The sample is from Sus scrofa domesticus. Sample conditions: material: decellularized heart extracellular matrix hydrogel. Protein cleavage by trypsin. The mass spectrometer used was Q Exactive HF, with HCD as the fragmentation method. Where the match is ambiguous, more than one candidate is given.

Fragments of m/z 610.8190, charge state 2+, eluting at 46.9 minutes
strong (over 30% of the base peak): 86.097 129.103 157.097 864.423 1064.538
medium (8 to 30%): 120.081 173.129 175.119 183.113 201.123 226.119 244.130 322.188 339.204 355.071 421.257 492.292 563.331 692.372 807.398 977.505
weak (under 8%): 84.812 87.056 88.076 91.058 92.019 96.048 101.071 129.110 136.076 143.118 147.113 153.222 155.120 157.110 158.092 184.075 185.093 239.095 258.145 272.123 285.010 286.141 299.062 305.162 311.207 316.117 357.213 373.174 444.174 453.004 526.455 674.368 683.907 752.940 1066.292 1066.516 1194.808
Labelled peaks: 175.119 = y1 +R; 322.188 = y2 +F; 421.257 = y3 +V; 492.292 = y4 +A; 563.331 = y5 +A; 692.372 = y6 +E; 807.398 = y7 +D; 864.423 = y8 +G; 977.505 = y9 +L; 1064.538 = y10 +S; 157.097 = b1 +(+43.01)-I; 244.130 = b2 +S; 357.213 = b3 +L; 157.110 = y1-H2O; 158.092 = y1-NH3; 305.162 = y2-NH3; 674.368 = y6-H2O; 226.119 = b2-H2O; 339.204 = b3-H2O; 129.103 = a1; 173.129 = SL-CO internal; 183.113 = SL-H2O internal; 201.123 = SL internal; 258.145 = SLG internal; 272.123 = EAA internal; 286.141 = LGD internal; 316.117 = DEA internal; 373.174 = SLGD internal; 86.097 = imm L/I; 120.081 = imm F
Peptide: (+43.01)-ISLGDEAAVFR [0.90]
PTMs: carbamylation on the N-terminus; Intensity explained: 87%; Precursor neutral mass: 1219.623 Da; Order taken from the database: none